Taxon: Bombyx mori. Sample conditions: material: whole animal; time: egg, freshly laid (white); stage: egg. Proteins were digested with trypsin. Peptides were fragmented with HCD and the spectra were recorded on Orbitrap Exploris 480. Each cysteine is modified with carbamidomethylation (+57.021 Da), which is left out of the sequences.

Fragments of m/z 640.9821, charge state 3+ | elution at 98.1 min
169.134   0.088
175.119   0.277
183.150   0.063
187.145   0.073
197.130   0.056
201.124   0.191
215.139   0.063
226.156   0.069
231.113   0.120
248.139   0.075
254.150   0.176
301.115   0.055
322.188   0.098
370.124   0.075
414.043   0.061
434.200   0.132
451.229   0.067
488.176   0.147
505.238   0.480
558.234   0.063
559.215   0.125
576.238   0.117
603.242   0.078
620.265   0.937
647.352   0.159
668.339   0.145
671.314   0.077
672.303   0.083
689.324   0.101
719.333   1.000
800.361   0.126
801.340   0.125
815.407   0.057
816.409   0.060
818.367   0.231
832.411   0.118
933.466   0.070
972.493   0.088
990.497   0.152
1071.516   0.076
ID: QFNDALELGTIVN[+0.9840]ASGDR
Probability correct: 99%
Lower-ranked matches: none
Modifications: deamidation on N13 | Calculated mass: 1919.9225 Da | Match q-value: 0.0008
Marked peaks: y1 = 175.119, internal TI-CO = 187.145, internal TI-H2O = 197.130, internal TI = 215.139, a2 = 248.139, internal NDA = 301.115, y4 = 434.200, b4-NH3 = 488.176, y5 = 505.238, b5-H2O = 558.234, b5-NH3 = 559.215, b5 = 576.238, y6-NH3 = 603.242, y6 = 620.265, b6-H2O = 671.314, b6-NH3 = 672.303, b6 = 689.324, y7 = 719.333, b7-H2O = 800.361, b7-NH3 = 801.340, b7 = 818.367, y8 = 832.411, y9 = 933.466, b10-H2O = 1071.516